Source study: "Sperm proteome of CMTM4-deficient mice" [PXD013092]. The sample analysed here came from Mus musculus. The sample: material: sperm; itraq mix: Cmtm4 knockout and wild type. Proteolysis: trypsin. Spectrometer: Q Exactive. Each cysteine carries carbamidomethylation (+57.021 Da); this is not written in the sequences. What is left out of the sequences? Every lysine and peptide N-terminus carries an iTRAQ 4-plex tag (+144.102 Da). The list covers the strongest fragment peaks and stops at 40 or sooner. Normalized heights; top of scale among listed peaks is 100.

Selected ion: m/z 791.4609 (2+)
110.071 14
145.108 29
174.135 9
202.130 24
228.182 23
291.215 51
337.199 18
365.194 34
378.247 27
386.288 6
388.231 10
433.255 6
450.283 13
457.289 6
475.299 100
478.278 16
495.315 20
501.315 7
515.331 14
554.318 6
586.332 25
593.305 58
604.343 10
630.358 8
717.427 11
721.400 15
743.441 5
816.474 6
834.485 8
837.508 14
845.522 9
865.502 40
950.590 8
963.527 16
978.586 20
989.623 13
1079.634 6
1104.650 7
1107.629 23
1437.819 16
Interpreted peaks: y1 at 291.215; y2 at 378.247; y3 at 475.299; y4 at 604.343; y5 at 717.427; y6 at 989.623; y6(2+) at 495.315; y7 at 1104.650; b1 at 202.130; b2 at 365.194; b3 at 478.278; b4 at 593.305; b5 at 865.502; b5(2+) at 433.255; b6 at 978.586; b7 at 1107.629; b7(2+) at 554.318; y3-H2O at 457.289; y4-H2O at 586.332; a1 at 174.135; a2 at 337.199; a3 at 450.283; a5 at 837.508; a6 at 950.590; a7 at 1079.634; int(KL) at 386.288; int(DK) at 388.231; int(LDK) at 501.315; int(KLE) at 515.331; int(DKLE) at 630.358; cleaved tag at 145.108
Ranking:
  GYLDKLEPSK	high
Monoisotopic mass: 1580.9139 Da
Share of listed intensity explained: 85%
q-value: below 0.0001
Protein: ATP synthase F(1) complex subunit alpha, mitochondrial (Atp5f1a, Q03265)
Position in protein: 494-503
Protein's organism: Mus musculus